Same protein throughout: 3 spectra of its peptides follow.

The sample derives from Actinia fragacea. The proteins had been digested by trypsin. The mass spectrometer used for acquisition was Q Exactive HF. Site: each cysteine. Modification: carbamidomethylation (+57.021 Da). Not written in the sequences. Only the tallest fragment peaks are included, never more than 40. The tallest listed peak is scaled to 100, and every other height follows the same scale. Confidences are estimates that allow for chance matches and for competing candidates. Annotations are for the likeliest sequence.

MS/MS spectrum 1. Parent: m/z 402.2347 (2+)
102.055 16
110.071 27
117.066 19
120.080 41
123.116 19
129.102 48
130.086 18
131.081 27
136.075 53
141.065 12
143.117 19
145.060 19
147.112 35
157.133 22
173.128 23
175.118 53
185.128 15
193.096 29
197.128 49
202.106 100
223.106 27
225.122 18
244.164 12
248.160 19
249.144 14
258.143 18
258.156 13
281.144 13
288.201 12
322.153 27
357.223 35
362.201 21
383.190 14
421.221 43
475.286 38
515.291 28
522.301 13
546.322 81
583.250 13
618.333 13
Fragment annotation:
117.066  a2
129.102  y1-H2O
130.086  y1-NH3
145.060  b2
147.112  y1
248.160  y2
258.143  b3
362.201  y3
475.286  y4
546.322  y5
Leading candidate: SGLALNTK
Confidence in the match: near certain, 99%

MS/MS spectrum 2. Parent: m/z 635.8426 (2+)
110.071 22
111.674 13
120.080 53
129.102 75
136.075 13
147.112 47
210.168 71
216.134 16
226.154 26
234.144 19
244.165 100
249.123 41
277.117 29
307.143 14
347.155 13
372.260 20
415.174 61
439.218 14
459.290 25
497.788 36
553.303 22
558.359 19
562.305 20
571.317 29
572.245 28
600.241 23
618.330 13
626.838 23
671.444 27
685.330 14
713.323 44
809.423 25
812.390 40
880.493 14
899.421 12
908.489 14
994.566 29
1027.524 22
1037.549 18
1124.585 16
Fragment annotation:
110.071  H immonium
120.080  F immonium
129.102  y1-H2O
147.112  y1
216.134  internal SK
226.154  y2-H2O
244.165  y2
249.123  a2
277.117  b2
372.260  y3
459.290  y4
497.788  y9²⁺
553.303  y10-H2O²⁺
558.359  y5
562.305  y10²⁺
572.245  a5
600.241  b5
626.838  p-H2O²⁺
671.444  y6
685.330  a6
713.323  b6
812.390  b7
899.421  b8
994.566  y9
1027.524  b9
Leading candidate: FEEGHLVSKPK
Confidence in the match: near certain, 99%

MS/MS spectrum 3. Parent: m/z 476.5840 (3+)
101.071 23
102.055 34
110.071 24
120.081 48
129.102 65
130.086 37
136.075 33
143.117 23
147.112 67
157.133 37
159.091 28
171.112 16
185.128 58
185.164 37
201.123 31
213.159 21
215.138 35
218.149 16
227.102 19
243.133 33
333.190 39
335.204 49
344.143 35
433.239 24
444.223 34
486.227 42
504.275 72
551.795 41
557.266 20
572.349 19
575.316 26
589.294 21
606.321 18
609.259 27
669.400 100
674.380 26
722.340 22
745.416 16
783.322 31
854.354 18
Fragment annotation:
101.071  Q immonium
102.055  E immonium
129.102  y1-H2O
130.086  y1-NH3
147.112  y1
201.123  a2
218.149  y2
344.143  b3
433.239  y4
504.275  y5
674.380  y7
745.416  y8
Leading candidate: IDDLPEAGIASQAK
Confidence in the match: near certain, 99%

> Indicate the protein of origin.
Uncharacterized protein LOC116287130 isoform X1 (LOC116287130, A0A6P8HAV6, Actinia tenebrosa).

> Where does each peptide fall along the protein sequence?
IDDLPEAGIASQAK (113-126), SGLALNTK (182-189), FEEGHLVSKPK (709-719).

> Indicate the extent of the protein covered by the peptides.
Coverage: 33 of 892 residues, 4%.